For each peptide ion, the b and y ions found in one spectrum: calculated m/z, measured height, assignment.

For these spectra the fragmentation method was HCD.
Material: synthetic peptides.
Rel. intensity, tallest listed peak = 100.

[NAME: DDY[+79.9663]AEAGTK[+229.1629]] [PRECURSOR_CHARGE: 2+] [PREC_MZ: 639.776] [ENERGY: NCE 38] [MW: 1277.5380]
805.462=25 (y6)
734.425=43 (y5)
605.382=100 (y4)
545.128=23 (b4)
534.345=93 (y3)
477.323=27 (y2)
474.091=95 (b3)
376.276=38 (y1)
231.061=24 (b2)

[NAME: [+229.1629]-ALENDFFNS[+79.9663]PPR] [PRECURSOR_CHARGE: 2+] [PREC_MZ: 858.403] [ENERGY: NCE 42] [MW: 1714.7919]
1180.584=6 (b8)
1066.541=5 (b7)
919.472=17 (b6)
772.404=67 (b5)
657.377=11 (b4)
543.334=28 (b3)
414.291=31 (b2)
369.224=100 (y3)
301.207=68 (b1)
272.172=17 (y2)
175.119=62 (y1)

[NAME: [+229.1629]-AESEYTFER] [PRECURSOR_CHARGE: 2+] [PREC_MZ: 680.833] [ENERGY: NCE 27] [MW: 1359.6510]
1186.547=100 (b8)
1057.504=38 (b7)
931.416=37 (y7)
910.436=61 (b6)
844.384=11 (y6)
809.388=45 (b5)
715.341=59 (y5)
646.325=67 (b4)
552.278=8 (y4)
430.250=41 (b2)
301.207=14 (b1)
175.119=95 (y1)

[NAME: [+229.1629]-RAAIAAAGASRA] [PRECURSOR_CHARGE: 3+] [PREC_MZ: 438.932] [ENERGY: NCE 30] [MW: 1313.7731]
929.516=2 (y11)
858.479=2 (y10)
787.442=4 (y9)
783.504=8 (b6)
712.467=13 (b5)
674.358=30 (y8)
641.430=8 (b4)
603.321=50 (y7)
535.319=17 (b10++)
532.284=70 (y6)
528.346=5 (b3)
491.803=36 (b9++)
461.247=100 (y5)
456.285=41 (b8++)
427.774=39 (b7++)
404.225=11 (y4)
392.256=55 (b6++)
356.737=46 (b5++)
333.188=9 (y3)
321.218=20 (b4++)
302.164=3 (y7++)
266.646=6 (y6++)
264.676=18 (b3++)
246.156=2 (y2)
229.158=6 (b2++)
193.639=7 (b1++)

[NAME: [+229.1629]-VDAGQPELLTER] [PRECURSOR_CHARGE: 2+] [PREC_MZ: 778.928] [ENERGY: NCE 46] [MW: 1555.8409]
1382.736=2 (b11)
1228.617=4 (y11)
1113.590=21 (y10)
1042.553=3 (y9)
1039.562=3 (b8)
926.478=23 (b7)
857.473=15 (y7)
797.435=5 (b6)
760.420=2 (y6)
700.383=99 (b5)
631.377=22 (y5)
572.324=54 (b4)
518.293=11 (y4)
515.303=35 (b3)
444.266=100 (b2)
405.209=13 (y3)
329.239=34 (b1)
304.162=14 (y2)
175.119=99 (y1)

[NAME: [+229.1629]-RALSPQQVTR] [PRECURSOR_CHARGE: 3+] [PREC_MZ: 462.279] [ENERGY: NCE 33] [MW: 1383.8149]
1010.594=1 (b7)
999.558=2 (y9)
928.521=3 (y8)
882.536=4 (b6)
815.437=6 (y7)
728.405=40 (y6)
657.424=7 (b4)
631.352=21 (y5)
605.859=34 (b9++)
570.393=3 (b3)
555.335=47 (b8++)
505.801=100 (b7++)
503.294=54 (y4)
441.772=61 (b6++)
408.222=6 (y7++)
377.742=7 (b5++)
375.235=27 (y3)
364.706=59 (y6++)
329.216=38 (b4++)
285.700=7 (b3++)
276.167=12 (y2)
252.150=1 (y4++)
229.158=7 (b2++)
193.639=12 (b1++)
175.119=67 (y1)

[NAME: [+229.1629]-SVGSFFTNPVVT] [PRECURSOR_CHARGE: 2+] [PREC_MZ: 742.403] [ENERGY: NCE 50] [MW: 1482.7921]
1069.552=3 (b8)
955.509=4 (b7)
854.461=15 (b6)
707.393=63 (b5)
560.324=100 (b4)
473.292=36 (b3)
416.271=26 (b2)
318.202=3 (y3)
317.202=46 (b1)
219.134=3 (y2)

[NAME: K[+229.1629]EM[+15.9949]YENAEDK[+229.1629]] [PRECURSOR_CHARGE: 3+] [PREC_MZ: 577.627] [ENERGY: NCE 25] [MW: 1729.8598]
1097.531=7 (y7)
1040.492=5 (b6)
934.468=10 (y6)
926.449=19 (b5)
805.425=52 (y5)
797.406=17 (b4)
691.382=49 (y4)
634.343=47 (b3)
620.789=10 (b8++)
620.345=91 (y3)
556.268=100 (b7++)
549.269=9 (y7++)
520.750=19 (b6++)
491.303=84 (y2)
487.308=31 (b2)
463.728=31 (b5++)
403.216=8 (y5++)
399.207=16 (b4++)
376.276=34 (y1)
317.675=23 (b3++)
310.676=3 (y3++)

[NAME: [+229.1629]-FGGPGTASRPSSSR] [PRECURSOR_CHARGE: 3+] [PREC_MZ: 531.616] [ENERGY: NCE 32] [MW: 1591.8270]
817.441=6 (b7)
746.403=16 (b6)
709.865=46 (b13++)
666.349=14 (b12++)
645.356=19 (b5)
622.833=5 (b11++)
608.805=44 (y13++)
580.294=6 (y12++)
551.784=10 (y11++)
533.268=100 (y5)
530.790=88 (b9++)
491.282=30 (b3)
434.260=5 (b2)
424.223=5 (y8++)
377.239=15 (b1)
349.183=3 (y3)
267.138=20 (y5++)
262.151=5 (y2)
175.119=51 (y1)

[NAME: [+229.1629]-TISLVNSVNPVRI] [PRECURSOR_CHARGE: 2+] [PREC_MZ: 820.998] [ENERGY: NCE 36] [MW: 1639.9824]
1353.794=5 (b11)
1310.779=33 (y12)
1197.695=58 (y11)
1157.673=41 (b9)
1110.663=18 (y10)
1043.630=17 (b8)
997.579=32 (y9)
944.561=26 (b7)
898.510=34 (y8)
857.529=26 (b6)
784.468=22 (y7)
755.451=63 (b12++)
743.486=57 (b5)
697.436=10 (y6)
644.418=56 (b4)
598.367=13 (y5)
531.334=56 (b3)
484.324=37 (y4)
444.302=62 (b2)
331.218=100 (b1)
288.203=12 (y2)